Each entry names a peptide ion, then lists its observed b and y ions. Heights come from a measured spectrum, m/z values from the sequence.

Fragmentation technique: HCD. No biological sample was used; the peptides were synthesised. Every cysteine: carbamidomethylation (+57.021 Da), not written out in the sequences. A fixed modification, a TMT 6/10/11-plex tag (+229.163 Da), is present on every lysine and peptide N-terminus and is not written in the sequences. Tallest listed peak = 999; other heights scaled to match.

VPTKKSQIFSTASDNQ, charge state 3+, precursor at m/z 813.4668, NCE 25
147.0764 687 y1
261.1194 624 y2
329.2386 999 b1
463.1783 187 y4
728.9764 281 b7++
785.5184 312 b8++
859.0526 749 b9++
869.3635 250 y8
902.5686 219 b10++
953.0925 531 b11++
988.6110 874 b12++
1032.1271 468 b13++
1055.5808 874 y15++
1089.6405 655 b14++
1146.6620 874 b15++

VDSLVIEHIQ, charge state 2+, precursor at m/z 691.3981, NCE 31
147.0764 160 y1
260.1605 190 y2
329.2386 40 b1
397.2194 200 y3
444.2656 90 b2
526.2620 70 y4
531.2976 40 b3
561.8215 999 b8++
618.3635 380 b9++
644.3817 150 b4
743.4501 450 b5
856.5341 260 b6
985.5767 779 b7

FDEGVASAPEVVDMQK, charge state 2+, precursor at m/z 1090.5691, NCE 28
376.2757 360 y1
377.2386 200 b1
492.2656 619 b2
504.3343 210 y2
621.3082 380 b3
635.3748 999 y3
678.3297 200 b4
750.4017 340 y4
777.3980 569 b5
848.4351 509 b6
849.4702 250 y5
935.4672 380 b7
948.5386 110 y6
1006.5043 799 b8
1077.5812 30 y7
1103.5570 20 b9
1174.6339 849 y8
1232.5996 100 b10
1245.6710 210 y9
1331.6681 120 b11
1332.7031 300 y10
1403.7402 290 y11
1430.7365 80 b12
1502.8086 30 y12
1545.7634 210 b13
1559.8301 110 y13
1676.8040 30 b14
1688.8727 90 y14
1803.8995 30 y15
1804.8624 50 b15

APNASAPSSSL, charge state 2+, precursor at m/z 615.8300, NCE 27
132.1019 10 y1
219.1339 80 y2
301.2073 30 b1
306.1660 40 y3
490.2508 559 y5
512.3030 10 b3
561.2878 50 y6
583.3401 50 b4
670.3721 130 b5
741.4092 999 b6
925.4941 70 b8
1012.5261 60 b9

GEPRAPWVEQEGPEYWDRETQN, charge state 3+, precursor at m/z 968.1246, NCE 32
133.0608 30 y1
261.1194 50 y2
287.1917 50 b1
335.1977 270 b4++
362.1670 20 y3
370.7163 110 b5++
416.2343 999 b2
419.2426 20 b6++
512.2823 130 b7++
513.2870 10 b3
561.8165 180 b8++
626.3378 609 b9++
647.3107 460 y5
669.2914 50 y10++
690.3671 330 b10++
697.8022 20 y11++
740.4252 30 b5
754.8884 729 b11++
762.3376 80 y6
783.3991 340 b12++
826.3528 10 y13++
831.9255 30 b13++
896.4468 330 b14++
948.4170 130 y7
977.9785 170 b15++
1023.5573 20 b7
1071.0181 30 b16++
1111.4803 90 y8
1122.6257 20 b8
1128.5316 190 b17++
1240.5229 10 y9
1244.0698 160 y20++
1251.6683 30 b9
1337.5757 50 y10
1379.7269 10 b10
1394.5972 60 y11

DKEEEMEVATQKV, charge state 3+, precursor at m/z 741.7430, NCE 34
345.1971 180 b1
351.7312 30 b2++
352.7289 10 y4++
416.2525 140 b3++
475.3441 280 y2
480.7737 270 b4++
545.2950 609 b5++
603.4027 170 y3
610.8153 340 b6++
675.3366 999 b7++
704.4504 270 y4
724.8708 300 b8++
760.3893 170 b9++
761.3870 20 y11++
775.4875 320 y5
810.9132 40 b10++
831.4976 20 b3
874.5559 100 y6
874.9425 20 b11++
940.0160 30 y12++
960.5402 30 b4
1003.5985 50 y7
1089.5829 50 b5
1134.6390 30 y8
1220.6233 30 b6
1263.6816 20 y9
1349.6659 50 b7
1448.7344 30 b8
1519.7715 20 b9